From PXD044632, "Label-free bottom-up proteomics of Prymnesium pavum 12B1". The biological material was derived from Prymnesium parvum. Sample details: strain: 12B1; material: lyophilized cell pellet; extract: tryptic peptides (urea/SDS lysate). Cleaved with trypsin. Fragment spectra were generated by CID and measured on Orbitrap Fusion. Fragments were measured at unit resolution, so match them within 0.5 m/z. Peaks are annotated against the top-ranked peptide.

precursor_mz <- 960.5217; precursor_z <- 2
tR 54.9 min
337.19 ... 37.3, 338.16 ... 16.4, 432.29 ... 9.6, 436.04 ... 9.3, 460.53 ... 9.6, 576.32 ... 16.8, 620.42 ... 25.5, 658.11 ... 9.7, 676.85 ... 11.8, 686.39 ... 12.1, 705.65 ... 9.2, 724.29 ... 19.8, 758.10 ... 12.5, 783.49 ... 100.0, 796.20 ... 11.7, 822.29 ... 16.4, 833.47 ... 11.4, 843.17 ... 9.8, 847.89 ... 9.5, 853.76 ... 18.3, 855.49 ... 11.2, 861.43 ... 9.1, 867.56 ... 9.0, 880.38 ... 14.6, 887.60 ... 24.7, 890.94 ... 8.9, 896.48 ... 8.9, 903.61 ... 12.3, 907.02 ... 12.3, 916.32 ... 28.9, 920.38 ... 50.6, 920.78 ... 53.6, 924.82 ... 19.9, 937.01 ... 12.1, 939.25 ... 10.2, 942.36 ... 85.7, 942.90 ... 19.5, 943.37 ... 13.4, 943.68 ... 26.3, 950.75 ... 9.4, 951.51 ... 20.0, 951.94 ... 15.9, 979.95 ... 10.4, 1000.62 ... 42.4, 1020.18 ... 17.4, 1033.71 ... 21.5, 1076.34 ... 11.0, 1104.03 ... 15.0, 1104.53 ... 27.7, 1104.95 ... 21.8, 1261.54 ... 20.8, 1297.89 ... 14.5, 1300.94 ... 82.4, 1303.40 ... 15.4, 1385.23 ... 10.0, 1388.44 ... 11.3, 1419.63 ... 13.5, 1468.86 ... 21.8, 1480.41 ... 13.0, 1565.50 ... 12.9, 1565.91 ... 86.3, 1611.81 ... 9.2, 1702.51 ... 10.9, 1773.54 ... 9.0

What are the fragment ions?
b3-H2O 337.19, y5-NH3 432.29, b6 620.42, y15++ 686.39, y8 724.29, y17++ 783.49, b9 887.60, y19++ 896.48, y10 920.78, precursor-H2O++ 951.51, b10 1000.62, y11 1033.71, y12 1104.53, b13 1297.89, y14 1300.94, y16 1468.86, y17 1565.91, b17-H2O 1611.81

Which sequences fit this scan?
{"KPEPPAPVAIPVTSSGTGSK": 0.99}

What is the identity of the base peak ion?
The signal at m/z 783.49 is annotated y17++: the last 17 residues (PPAPVAIPVTSSGTGSK), charge 2+.

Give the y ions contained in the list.
y8, y10, y11, y12, y14, y15, y16, y17 and y19.

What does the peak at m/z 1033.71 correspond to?
The peak at m/z 1033.71 comes from y11, that is, the last 11 residues (IPVTSSGTGSK), charge 1+.